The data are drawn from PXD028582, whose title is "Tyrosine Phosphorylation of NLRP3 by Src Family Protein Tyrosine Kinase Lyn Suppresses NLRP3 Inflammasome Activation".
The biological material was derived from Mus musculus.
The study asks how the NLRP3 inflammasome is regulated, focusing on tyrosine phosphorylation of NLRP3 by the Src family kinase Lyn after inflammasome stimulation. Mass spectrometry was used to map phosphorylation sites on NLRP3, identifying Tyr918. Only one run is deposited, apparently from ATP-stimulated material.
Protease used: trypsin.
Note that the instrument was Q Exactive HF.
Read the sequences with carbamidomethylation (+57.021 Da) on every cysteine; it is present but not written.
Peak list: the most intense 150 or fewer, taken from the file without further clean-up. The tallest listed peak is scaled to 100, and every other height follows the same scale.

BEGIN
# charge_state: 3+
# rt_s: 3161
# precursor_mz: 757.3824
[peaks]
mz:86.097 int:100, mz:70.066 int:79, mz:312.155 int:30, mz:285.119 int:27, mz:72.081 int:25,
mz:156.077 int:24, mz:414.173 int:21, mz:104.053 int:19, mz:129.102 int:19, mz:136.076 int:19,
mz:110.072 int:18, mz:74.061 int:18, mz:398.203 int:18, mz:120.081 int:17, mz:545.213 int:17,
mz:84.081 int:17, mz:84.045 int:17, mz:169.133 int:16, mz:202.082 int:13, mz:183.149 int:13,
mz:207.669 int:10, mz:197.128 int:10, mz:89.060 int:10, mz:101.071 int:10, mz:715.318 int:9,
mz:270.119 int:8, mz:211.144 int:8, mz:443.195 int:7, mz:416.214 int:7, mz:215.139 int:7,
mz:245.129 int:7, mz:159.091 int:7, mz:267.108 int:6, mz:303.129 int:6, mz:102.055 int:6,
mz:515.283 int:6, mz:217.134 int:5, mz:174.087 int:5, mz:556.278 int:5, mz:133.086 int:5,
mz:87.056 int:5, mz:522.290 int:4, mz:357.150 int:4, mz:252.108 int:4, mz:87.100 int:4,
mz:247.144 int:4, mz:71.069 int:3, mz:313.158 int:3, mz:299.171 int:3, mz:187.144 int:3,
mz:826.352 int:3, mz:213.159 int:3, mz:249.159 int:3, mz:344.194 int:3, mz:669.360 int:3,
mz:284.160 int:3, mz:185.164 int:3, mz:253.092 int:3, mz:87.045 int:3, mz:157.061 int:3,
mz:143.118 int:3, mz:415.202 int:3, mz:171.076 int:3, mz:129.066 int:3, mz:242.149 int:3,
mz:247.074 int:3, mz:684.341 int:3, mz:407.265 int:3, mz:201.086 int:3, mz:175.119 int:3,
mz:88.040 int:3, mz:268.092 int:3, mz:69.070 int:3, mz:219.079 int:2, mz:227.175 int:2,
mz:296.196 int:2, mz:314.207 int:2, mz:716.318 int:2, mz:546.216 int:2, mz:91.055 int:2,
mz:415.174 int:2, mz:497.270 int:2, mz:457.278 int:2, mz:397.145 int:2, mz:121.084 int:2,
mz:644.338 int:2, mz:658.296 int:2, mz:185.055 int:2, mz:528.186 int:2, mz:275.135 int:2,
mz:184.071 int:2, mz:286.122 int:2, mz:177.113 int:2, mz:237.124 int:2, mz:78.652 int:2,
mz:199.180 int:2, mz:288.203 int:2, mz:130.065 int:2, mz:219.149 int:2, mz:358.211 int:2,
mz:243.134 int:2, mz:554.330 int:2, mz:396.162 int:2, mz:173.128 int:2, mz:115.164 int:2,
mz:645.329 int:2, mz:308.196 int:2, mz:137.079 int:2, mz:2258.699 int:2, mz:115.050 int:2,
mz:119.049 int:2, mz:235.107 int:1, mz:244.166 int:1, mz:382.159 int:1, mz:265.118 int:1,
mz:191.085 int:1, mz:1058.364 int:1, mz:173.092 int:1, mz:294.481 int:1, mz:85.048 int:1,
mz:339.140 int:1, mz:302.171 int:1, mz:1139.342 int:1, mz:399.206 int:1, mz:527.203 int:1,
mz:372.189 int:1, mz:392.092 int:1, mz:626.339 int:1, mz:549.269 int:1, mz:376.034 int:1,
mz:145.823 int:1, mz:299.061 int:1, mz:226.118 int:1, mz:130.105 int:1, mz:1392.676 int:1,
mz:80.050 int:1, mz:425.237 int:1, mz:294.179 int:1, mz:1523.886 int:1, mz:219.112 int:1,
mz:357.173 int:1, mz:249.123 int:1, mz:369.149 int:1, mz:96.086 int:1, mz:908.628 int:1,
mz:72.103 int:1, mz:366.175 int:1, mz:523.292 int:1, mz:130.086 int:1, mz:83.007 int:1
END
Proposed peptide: NSTIVFPLPVDMLQGIMGSNH (confidence 99%)
Mods: none
Chemical formula: C100H160N26O30S2
Theoretical neutral mass: 2269.1235 Da
Precursor error: +0.8 ppm
Share of listed intensity explained: 78%
Source protein: Stomatin (Stom, P54116)
Location: 264-284
Species: Mus musculus
Observed mass: 2269.125 Da
Annotation: 70.066 = P immonium, 71.069 = P immonium iso1, 72.081 = V immonium, 74.061 = T immonium, 84.045 = Q-NH3 immonium, 85.048 = Q-NH3 immonium iso1, 86.097 = L/I immonium, 87.056 = a1, 87.100 = L/I immonium iso1, 88.040 = D immonium, 101.071 = Q immonium, 104.053 = M immonium, 110.072 = H immonium, 120.081 = F immonium, 121.084 = F immonium iso1, 156.077 = y1, 169.133 = internal-PV-CO, 174.087 = a2, 183.149 = internal-PL-CO, 184.071 = b2-H2O, 185.055 = b2-NH3, 185.164 = internal-IV-CO, 187.144 = internal-TI-CO, 197.128 = internal-PV, 202.082 = b2, 211.144 = internal-PL, 213.159 = internal-IV, 215.139 = internal-TI, 217.134 = internal-FP-CO, 219.079 = internal-DM-CO, 219.149 = internal-VF-CO, 242.149 = internal-LQ, 245.129 = internal-FP, 247.074 = internal-DM, 247.144 = internal-VF, 252.108 = y2-H2O, 253.092 = y2-NH3, 270.119 = y2, 275.135 = a3, 284.160 = internal-STI-H2O, 285.119 = b3-H2O, 286.122 = b3-H2O iso1, 296.196 = internal-TIV-H2O, 299.171 = internal-LQG, 302.171 = internal-STI, 303.129 = b3, 308.196 = internal-PLP, 312.155 = internal-PVD, 313.158 = internal-PVD iso1, 314.207 = internal-TIV, 339.140 = y3-H2O, 344.194 = internal-VFP, 357.150 = y3, 358.211 = internal-FPL, 396.162 = y4-H2O, 397.145 = y4-NH3, 398.203 = b4-H2O, 399.206 = b4-H2O iso1, 407.265 = internal-PLPV, 414.173 = y4, 415.174 = y4 iso1, 416.214 = b4, 425.237 = internal-LPVD, 443.195 = internal-PVDM, 457.278 = internal-IVFP, 497.270 = b5-H2O, 515.283 = b5, 522.290 = internal-PLPVD, 523.292 = internal-PLPVD iso1, 527.203 = y5-H2O, 528.186 = y5-NH3, 545.213 = y5, 546.216 = y5 iso1, 556.278 = internal-PVDML, 644.338 = b6-H2O, 645.329 = b6-NH3, 658.296 = y6, 684.341 = internal-PVDMLQ, 715.318 = y7, 716.318 = y7 iso1, 826.352 = y8-NH3